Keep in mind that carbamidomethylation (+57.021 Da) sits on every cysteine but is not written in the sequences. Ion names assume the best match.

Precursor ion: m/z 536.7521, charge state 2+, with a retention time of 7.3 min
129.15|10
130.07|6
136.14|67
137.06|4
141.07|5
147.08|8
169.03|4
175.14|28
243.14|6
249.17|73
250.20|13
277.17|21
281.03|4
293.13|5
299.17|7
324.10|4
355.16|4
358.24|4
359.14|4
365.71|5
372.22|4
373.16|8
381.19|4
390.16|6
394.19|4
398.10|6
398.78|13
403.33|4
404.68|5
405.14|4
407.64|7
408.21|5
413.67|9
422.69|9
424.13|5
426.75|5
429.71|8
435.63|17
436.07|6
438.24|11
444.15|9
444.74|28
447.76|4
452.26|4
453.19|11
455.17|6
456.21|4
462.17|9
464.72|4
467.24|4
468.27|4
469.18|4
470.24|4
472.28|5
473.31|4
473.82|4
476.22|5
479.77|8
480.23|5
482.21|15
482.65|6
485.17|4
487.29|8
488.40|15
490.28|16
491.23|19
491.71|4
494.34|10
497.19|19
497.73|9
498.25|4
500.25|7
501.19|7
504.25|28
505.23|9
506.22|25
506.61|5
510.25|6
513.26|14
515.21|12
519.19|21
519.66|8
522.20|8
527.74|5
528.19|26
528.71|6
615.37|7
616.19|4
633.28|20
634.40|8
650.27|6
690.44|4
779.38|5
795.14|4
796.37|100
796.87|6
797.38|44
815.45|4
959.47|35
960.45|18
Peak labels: 129.15: y1-H2O; 136.14: imm. Y; 147.08: y1; 249.17: a2; 277.17: b2; 372.22: y3-H2O; 373.16: y3-NH3; 390.16: y3; 398.78: y6 2+; 504.25: y4; 505.23: y4 isotope; 615.37: y5-H2O; 633.28: y5; 634.40: y5 isotope; 779.38: y6-NH3; 796.37: y6; 959.47: y7; 960.45: y7 isotope
Match: LYYENQDK, secure
PTMs: none
Calculated mass: 1071.4873 Da
Precursor mass error: +2.2 ppm
Matched intensity: 39%
Backbone bonds with an ion: 6 of 7
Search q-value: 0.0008
Protein: Uncharacterized protein (Nmar_0197, A9A1X2)
Location: 114-121
Protein's organism: Nitrosopumilus maritimus
Precursor neutral mass: 1071.490 Da

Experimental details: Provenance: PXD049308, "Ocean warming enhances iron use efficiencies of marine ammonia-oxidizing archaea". The sample analysed here came from Nitrosopumilus maritimus SCM1. Sample details: strain: SCM1; material: whole cells; medium: trace metal clean medium with 1 mM ammonia. Proteins were subjected to digestion with trypsin. The peptides were measured on Orbitrap Fusion. Fragment masses are of low resolution, good to about 0.5 m/z.